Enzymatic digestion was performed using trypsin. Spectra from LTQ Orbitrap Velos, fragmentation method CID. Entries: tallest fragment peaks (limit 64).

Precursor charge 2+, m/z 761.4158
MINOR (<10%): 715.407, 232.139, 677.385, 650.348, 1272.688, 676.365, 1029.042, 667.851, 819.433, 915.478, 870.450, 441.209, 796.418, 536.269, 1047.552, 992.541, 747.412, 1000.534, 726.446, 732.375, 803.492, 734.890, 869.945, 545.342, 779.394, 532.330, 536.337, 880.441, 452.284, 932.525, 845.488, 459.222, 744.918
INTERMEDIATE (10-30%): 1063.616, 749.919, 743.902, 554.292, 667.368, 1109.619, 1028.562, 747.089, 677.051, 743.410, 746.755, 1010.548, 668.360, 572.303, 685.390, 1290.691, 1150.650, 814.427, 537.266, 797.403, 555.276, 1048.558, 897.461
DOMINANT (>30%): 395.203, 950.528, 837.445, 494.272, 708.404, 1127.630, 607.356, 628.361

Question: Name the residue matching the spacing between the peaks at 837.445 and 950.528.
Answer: The interval measures 113.083 and matches leucine or isoleucine (L/I), residue mass 113.084.

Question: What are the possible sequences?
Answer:
* LGSNSLLETLVYGR 0.98

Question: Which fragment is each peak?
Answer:
y2: 232.14
y3: 395.20
b5-H2O: 441.21
b5: 459.22
y4: 494.27
b6-H2O: 554.29
b6-NH3: 555.28
b6: 572.30
y5: 607.36
y12-NH3^2: 667.85
b7-NH3: 668.36
y12^2: 676.37
b7: 685.39
y6: 708.40
b8-H2O: 796.42
b8-NH3: 797.40
b8: 814.43
y7-H2O: 819.43
y7: 837.45
b9-H2O: 897.46
b9: 915.48
y8-H2O: 932.53
y8: 950.53
b10-H2O: 1010.55
b10: 1028.56
y9: 1063.62
b11-H2O: 1109.62
b11: 1127.63
y10: 1150.65
b12-H2O: 1272.69
b12: 1290.69

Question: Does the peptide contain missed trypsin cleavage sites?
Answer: No site was missed.